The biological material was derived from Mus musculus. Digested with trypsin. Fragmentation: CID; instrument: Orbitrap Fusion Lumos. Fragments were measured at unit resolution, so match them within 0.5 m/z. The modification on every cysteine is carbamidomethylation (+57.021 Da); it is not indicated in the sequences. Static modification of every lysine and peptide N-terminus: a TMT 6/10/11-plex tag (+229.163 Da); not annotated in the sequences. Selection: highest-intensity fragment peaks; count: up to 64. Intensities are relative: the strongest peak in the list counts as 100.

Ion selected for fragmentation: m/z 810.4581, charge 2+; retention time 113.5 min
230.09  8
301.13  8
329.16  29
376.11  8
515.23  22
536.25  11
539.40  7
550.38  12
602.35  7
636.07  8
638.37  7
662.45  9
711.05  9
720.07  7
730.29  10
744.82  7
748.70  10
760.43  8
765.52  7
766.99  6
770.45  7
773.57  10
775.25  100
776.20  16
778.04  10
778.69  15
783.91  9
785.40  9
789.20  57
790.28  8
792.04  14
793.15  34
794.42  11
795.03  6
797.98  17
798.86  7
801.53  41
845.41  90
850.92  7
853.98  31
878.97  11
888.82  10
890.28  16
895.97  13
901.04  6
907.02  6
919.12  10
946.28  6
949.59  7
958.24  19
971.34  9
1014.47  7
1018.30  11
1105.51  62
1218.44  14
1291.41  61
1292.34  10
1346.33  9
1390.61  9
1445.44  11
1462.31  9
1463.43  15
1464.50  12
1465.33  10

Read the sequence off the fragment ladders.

Precursor at m/z 810.4581 and 2+, hence neutral mass 1618.902 Da.

y series, reading in from the C-terminus, initial value water plus a proton (19.018):
y? 775.25: +756.23 = an unread stretch
y? 890.28: +115.03 = D
y? 1018.30: +128.02 = Q
y? 1105.51: +87.21 = S
y? 1291.41: +185.90 = W
From: last y ion; to: whole peptide (MH+); difference: 328.50 = V with the terminal +229.16

Take a proton (1.007) as the start and read the b series from the N-terminus:
b1 329.16: +328.15 = V with the terminal +229.16
b3 602.35: +273.19 = a gap that could be C(+57.02) + L/I, or S + W
b4 730.29: +127.94 = Q
b5 845.41: +115.12 = D
b6 958.24: +112.83 = L/I
b8 1218.44: +260.20 = a gap that could be E + M, or F + L/I, or L/I + M(+15.99), or P + Y
b9 1346.33: +127.89 = Q
b10 1445.44: +99.11 = V
Last b ion to MH+ minus water: 156.46 = R

Combined: VWSQDL[260.20 Da]QVR. These steps give only the mass of each gap. L = Leu or Ile.

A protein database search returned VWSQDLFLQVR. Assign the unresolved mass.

260.20 Da is FL, whose residues add up to 260.152.
Peptide mass: 1618.903 Da (calculated).

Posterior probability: 99%
Peak identities:
  301.13 a1
  329.16 b1
  515.23 y4 or b2
  602.35 b3
  730.29 b4
  775.25 y6
  776.20 y6 13C
  801.53 precursor-H2O++
  845.41 b5
  890.28 y7
  958.24 b6
  1018.30 y8
  1105.51 y9
  1218.44 b8
  1291.41 y10
  1292.34 y10 13C
  1346.33 b9
  1445.44 b10